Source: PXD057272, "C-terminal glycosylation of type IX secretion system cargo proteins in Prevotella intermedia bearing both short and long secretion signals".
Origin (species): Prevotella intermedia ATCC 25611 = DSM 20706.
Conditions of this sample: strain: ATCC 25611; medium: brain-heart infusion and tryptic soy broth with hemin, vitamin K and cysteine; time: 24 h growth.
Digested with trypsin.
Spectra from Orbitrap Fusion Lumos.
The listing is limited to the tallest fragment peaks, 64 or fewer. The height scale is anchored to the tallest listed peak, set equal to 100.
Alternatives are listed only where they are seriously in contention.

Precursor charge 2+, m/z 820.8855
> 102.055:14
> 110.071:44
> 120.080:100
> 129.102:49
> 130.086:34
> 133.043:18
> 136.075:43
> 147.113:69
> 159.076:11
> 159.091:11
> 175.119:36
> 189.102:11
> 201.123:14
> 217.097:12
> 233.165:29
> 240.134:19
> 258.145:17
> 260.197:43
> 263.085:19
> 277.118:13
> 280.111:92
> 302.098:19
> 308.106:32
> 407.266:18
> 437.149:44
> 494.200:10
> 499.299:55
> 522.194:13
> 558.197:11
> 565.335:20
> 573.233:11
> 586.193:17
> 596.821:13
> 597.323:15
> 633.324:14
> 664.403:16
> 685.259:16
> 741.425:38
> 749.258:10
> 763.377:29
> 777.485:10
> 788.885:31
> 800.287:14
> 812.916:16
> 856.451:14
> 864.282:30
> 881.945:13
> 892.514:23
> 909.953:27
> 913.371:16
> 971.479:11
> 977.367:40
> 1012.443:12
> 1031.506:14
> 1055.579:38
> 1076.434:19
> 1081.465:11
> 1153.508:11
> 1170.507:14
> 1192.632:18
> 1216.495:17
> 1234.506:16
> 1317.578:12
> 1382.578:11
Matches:
1) DGEM[+15.9949]HYDIVSAFIK [0.99]
Modifications: oxidation on M4
Formula: C73H109N17O24S
Calculated monoisotopic mass: 1639.7552 Da
Share of listed intensity explained: 63%
Neutral mass: 1639.756 Da
Marked peaks: 147.113 = y1, 260.197 = y2, 407.266 = y3, 565.335 = y5, 664.403 = y6, 777.485 = y7, 892.514 = y8, 1055.579 = y9, 1192.632 = y10, 596.821 = y10^2+, 763.377 = y13^2+, 302.098 = b3, 586.193 = b5, 749.258 = b6, 864.282 = b7, 977.367 = b8, 1076.434 = b9, 1234.506 = b11, 129.102 = y1-H2O, 130.086 = y1-NH3, 522.194 = b5-CH4SO, 685.259 = b6-CH4SO, 800.287 = b7-CH4SO, 913.371 = b8-CH4SO, 1012.443 = b9-CH4SO, 573.233 = b10-H2O^2+, 1170.507 = b11-CH4SO, 1216.495 = b11-H2O, 1317.578 = b12-CH4SO, 558.197 = a5, 788.885 = p-CH4SO^2+, 159.076 = int SA, 240.134 = int VSA-H2O, 258.145 = int VSA, 102.055 = imm E, 110.071 = imm H, 120.080 = imm F, 136.075 = imm Y, 597.323 = y10^2+ M+1